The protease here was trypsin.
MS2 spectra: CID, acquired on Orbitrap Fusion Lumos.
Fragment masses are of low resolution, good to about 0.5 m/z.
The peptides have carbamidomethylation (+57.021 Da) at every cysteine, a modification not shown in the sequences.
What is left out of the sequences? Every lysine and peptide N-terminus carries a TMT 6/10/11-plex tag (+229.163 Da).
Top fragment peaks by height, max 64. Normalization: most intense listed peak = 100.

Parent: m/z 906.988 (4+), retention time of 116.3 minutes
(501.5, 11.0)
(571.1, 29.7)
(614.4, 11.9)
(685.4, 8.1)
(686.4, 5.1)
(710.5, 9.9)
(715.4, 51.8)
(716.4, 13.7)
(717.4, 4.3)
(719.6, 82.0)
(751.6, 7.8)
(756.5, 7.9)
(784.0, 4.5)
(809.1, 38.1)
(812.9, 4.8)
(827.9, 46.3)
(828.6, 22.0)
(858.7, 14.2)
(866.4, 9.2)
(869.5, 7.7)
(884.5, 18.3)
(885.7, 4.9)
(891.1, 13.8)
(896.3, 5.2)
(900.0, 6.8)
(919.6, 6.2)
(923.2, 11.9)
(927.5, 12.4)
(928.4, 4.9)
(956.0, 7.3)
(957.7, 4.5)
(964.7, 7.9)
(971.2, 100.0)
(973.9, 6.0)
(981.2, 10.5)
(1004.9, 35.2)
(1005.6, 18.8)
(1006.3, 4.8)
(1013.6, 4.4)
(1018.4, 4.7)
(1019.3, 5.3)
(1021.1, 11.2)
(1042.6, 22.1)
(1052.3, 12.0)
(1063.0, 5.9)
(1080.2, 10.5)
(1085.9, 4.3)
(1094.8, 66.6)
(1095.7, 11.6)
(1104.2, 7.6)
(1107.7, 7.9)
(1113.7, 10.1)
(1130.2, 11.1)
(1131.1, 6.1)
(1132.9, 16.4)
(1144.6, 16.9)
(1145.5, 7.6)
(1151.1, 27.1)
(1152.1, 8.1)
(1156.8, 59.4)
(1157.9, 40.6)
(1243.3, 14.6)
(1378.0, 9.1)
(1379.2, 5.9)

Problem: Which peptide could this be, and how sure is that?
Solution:
  SALIAALCDKDVETLEAPEGRPDSGVPSLR (almost certain)

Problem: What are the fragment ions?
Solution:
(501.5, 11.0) [b3]
(571.1, 29.7) [y11^2]
(614.4, 11.9) [b4]
(685.4, 8.1) [b5]
(686.4, 5.1) [?]
(710.5, 9.9) [?]
(715.4, 51.8) [y7]
(716.4, 13.7) [y7 M+1]
(717.4, 4.3) [?]
(719.6, 82.0) [y14^2]
(751.6, 7.8) [b10^2]
(756.5, 7.9) [b6]
(784.0, 4.5) [y15^2]
(809.1, 38.1) [b11^2]
(812.9, 4.8) [?]
(827.9, 46.3) [y21^3]
(828.6, 22.0) [?]
(858.7, 14.2) [b12^2]
(866.4, 9.2) [y22^3]
(869.5, 7.7) [b7]
(884.5, 18.3) [?]
(885.7, 4.9) [?]
(891.1, 13.8) [y17^2]
(896.3, 5.2) [?]
(900.0, 6.8) [?]
(919.6, 6.2) [?]
(923.2, 11.9) [b13^2]
(927.5, 12.4) [y9]
(928.4, 4.9) [y9 M+1]
(956.0, 7.3) [y18^2]
(957.7, 4.5) [?]
(964.7, 7.9) [?]
(971.2, 100.0) [b23^3]
(973.9, 6.0) [?]
(981.2, 10.5) [?]
(1004.9, 35.2) [y26^3 or y19^2]
(1005.6, 18.8) [?]
(1006.3, 4.8) [?]
(1013.6, 4.4) [?]
(1018.4, 4.7) [?]
(1019.3, 5.3) [?]
(1021.1, 11.2) [b15-H2O^2]
(1042.6, 22.1) [y27^3]
(1052.3, 12.0) [b26^3]
(1063.0, 5.9) [?]
(1080.2, 10.5) [y28^3]
(1085.9, 4.3) [?]
(1094.8, 66.6) [b16^2]
(1095.7, 11.6) [?]
(1104.2, 7.6) [?]
(1107.7, 7.9) [?]
(1113.7, 10.1) [?]
(1130.2, 11.1) [b17^2]
(1131.1, 6.1) [?]
(1132.9, 16.4) [?]
(1144.6, 16.9) [b9]
(1145.5, 7.6) [b9 M+1]
(1151.1, 27.1) [b29^3]
(1152.1, 8.1) [?]
(1156.8, 59.4) [?]
(1157.9, 40.6) [?]
(1243.3, 14.6) [b19^2]
(1378.0, 9.1) [?]
(1379.2, 5.9) [?]

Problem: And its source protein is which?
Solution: Immunity-related GTPase family Q protein (IRGQ, Q8WZA9), residues 21 to 50.

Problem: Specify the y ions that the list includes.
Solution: y7, y9, y11, y14, y15, y17, y18, y21, y22, y27 and y28.

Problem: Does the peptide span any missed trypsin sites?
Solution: 1: after K10.

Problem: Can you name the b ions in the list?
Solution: b3, b4, b5, b6, b7, b9, b10, b11, b12, b13, b16, b17, b19, b23, b26 and b29.